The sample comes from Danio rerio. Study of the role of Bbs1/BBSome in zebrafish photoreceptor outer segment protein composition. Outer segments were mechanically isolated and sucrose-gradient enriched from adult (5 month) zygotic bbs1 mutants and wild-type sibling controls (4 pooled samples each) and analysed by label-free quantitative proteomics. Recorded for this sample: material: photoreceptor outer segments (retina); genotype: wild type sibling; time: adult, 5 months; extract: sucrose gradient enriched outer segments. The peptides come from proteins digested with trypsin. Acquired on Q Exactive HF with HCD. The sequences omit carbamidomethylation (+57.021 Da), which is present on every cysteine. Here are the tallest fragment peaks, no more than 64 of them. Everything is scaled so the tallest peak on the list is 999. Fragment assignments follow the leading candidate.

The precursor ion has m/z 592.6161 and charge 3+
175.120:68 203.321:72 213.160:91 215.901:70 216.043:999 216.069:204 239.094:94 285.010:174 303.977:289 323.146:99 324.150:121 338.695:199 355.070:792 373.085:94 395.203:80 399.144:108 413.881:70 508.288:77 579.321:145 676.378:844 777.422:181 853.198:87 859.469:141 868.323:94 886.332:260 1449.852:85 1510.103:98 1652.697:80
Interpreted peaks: 175.120 (y1) | 338.695 (y6++) | 395.203 (y3) | 399.144 (b7-H2O++) | 508.288 (y4) | 579.321 (y5) | 676.378 (y6) | 777.422 (y7) | 868.323 (b8-H2O) | 886.332 (b8)
Top hit: HNNCMASALTPAIYGR (confidence 90%)
PTMs: only the fixed ones; Elemental formula: C74H118N24O23S2; Mass error: +1.2 ppm; Bonds covered: 7 of 15; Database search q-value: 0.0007; From protein: Creatine kinase S-type, mitochondrial isoform X2 (ckmt2b, A0AC58JL81); Position in protein: 55-70; Precursor neutral mass: 1774.826 Da